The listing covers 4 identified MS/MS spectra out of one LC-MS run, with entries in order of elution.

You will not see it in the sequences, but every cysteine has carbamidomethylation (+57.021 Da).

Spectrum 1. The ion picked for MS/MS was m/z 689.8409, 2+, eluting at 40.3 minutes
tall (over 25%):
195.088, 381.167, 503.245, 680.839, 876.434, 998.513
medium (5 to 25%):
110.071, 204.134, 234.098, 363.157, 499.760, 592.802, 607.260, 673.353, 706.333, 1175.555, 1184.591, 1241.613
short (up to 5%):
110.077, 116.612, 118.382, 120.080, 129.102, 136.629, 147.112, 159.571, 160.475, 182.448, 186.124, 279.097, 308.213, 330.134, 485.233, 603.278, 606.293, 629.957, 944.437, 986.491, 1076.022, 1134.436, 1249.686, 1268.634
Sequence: HGWPEVGIPSDGK
Certainty: confident
Modified residues: none; Error: -0.3 ppm; Intensity explained: 90%; Protein: Receptor-type tyrosine-protein phosphatase alpha (PTPRA, P18433); Residues: 695-707
Peak labels: 110.071 is imm H | 129.102 is y1-H2O+ | 147.112 is y1+ | 186.124 is y2-H2O+ | 195.088 is b2+ | 204.134 is y2+ | 363.157 is b3-H2O+ | 381.167 is b3+ | 485.233 is y5-H2O+ | 499.760 is y10++ | 503.245 is y5+ | 592.802 is y11++ | 607.260 is b5+ | 673.353 is y7+ | 680.839 is p-H2O++ | 706.333 is b6+ | 876.434 is b8+ | 998.513 is y10+ | 1175.555 is b11+ | 1184.591 is y11+ | 1241.613 is y12+

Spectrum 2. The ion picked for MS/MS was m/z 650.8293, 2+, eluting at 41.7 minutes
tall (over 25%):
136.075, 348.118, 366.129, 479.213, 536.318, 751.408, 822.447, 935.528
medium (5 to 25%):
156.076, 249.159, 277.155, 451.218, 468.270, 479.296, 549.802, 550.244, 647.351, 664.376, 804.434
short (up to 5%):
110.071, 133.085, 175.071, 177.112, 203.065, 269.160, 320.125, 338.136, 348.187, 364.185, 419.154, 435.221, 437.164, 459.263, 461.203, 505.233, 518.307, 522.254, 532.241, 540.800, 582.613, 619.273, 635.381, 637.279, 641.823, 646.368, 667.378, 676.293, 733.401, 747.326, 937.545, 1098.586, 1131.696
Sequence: DSYIASQGPLLH
Certainty: confident
Modified residues: none; Error: -1.4 ppm; Intensity explained: 94%; Protein: Receptor-type tyrosine-protein phosphatase alpha (PTPRA, P18433); Residues: 601-612
Peak labels: 110.071 is imm H | 136.075 is imm Y | 156.076 is y1+ | 175.071 is a2+ | 203.065 is b2+ | 249.159 is int(YI-CO) | 269.160 is y2+ | 277.155 is int(YI) | 338.136 is a3+ | 348.118 is b3-H2O+ | 364.185 is int(SYI) | 366.129 is b3+ | 435.221 is int(SYIA) | 451.218 is a4+ | 459.263 is y9-H2O++ | 461.203 is b4-H2O+ | 468.270 is y9++ | 479.213 is b4+ | 479.296 is y4+ | 522.254 is a5+ | 532.241 is b5-H2O+ | 536.318 is y5+ | 549.802 is y10++ | 550.244 is b5+ | 619.273 is b6-H2O+ | 637.279 is b6+ | 641.823 is p-H2O++ | 647.351 is y6-NH3+ | 664.376 is y6+ | 733.401 is y7-H2O+ | 747.326 is b7-H2O+ | 751.408 is y7+ | 804.434 is y8-H2O+ | 822.447 is y8+ | 935.528 is y9+ | 1098.586 is y10+

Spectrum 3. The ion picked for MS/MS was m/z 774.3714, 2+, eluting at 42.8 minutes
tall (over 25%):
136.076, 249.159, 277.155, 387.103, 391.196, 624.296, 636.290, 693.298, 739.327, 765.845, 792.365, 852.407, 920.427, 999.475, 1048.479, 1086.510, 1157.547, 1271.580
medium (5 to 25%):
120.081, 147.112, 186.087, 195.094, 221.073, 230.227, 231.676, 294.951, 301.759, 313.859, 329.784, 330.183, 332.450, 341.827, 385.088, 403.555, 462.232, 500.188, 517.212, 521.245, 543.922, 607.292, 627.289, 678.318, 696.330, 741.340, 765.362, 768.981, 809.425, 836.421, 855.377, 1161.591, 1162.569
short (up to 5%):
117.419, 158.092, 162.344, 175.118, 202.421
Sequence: YINASFIN[Deamidated]GYQEK
Certainty: confident
Modified residues: deamidation on N8; Error: -1.4 ppm; Intensity explained: 68%; Protein: Receptor-type tyrosine-protein phosphatase alpha (PTPRA, P18433); Residues: 295-307
Peak labels: 120.081 is imm F | 136.076 is imm Y | 147.112 is y1+ | 158.092 is int(NA-CO) | 186.087 is int(NA) | 249.159 is a2+ | 277.155 is b2+ | 391.196 is b3+ | 462.232 is b4+ | 624.296 is y5+ | 627.289 is y11-H2O++ | 636.290 is y11++ | 678.318 is b6-H2O+ | 696.330 is b6+ | 739.327 is y6+ | 765.362 is p-H2O++ | 765.845 is p-NH3++ | 809.425 is b7+ | 852.407 is y7+ | 999.475 is y8+ | 1086.510 is y9+ | 1157.547 is y10+ | 1271.580 is y11+

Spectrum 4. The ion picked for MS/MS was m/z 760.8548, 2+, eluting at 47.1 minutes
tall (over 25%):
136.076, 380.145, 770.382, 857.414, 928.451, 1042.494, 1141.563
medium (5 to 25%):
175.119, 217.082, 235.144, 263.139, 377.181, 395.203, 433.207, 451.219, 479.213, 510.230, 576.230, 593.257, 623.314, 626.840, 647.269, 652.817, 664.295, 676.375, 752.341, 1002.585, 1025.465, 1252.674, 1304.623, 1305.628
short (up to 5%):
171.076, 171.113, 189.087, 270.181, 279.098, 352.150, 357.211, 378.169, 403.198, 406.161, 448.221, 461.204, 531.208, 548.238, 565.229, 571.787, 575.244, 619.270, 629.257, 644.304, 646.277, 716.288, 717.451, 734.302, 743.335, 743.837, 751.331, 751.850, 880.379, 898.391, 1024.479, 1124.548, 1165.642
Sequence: TDYVNASFIDGYR
Certainty: confident
Modified residues: none; Error: +0.5 ppm; Intensity explained: 89%; Protein: Receptor-type tyrosine-protein phosphatase alpha (PTPRA, P18433); Residues: 586-598
Peak labels: 136.076 is imm Y | 175.119 is y1+ | 189.087 is a2+ | 217.082 is b2+ | 235.144 is int(YV-CO) | 263.139 is int(YV) | 279.098 is int(DY) | 352.150 is a3+ | 377.181 is y6-NH3++ | 380.145 is b3+ | 395.203 is y3+ | 433.207 is int(FIDG) | 448.221 is int(YVNA) | 451.219 is a4+ | 461.204 is b4-H2O+ | 479.213 is b4+ | 510.230 is y4+ | 575.244 is b5-H2O+ | 576.230 is b5-NH3+ | 593.257 is b5+ | 623.314 is y5+ | 644.304 is y11-NH3++ | 646.277 is b6-H2O+ | 647.269 is b6-NH3+ | 652.817 is y11++ | 664.295 is b6+ | 734.302 is b7-NH3+ | 751.331 is b7+ | 751.850 is p-H2O++ | 752.341 is p-NH3++ | 770.382 is y6+ | 857.414 is y7+ | 880.379 is b8-H2O+ | 898.391 is b8+ | 928.451 is y8+ | 1024.479 is y9-H2O+ | 1025.465 is y9-NH3+ | 1042.494 is y9+ | 1141.563 is y10+ | 1304.623 is y11+ | 1305.628 is y11+ 13C
Probable co-eluting peptide: GLVSYGDITVELKK (2+, m/z 761.43): 171.113 is b2+ | 270.181 is b3+ | 357.211 is b4+ | 717.451 is y6+ | 1002.585 is y9+ | 1165.642 is y10+ | 1252.674 is y11+

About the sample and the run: The sample derives from Homo sapiens. Fragmented using HCD.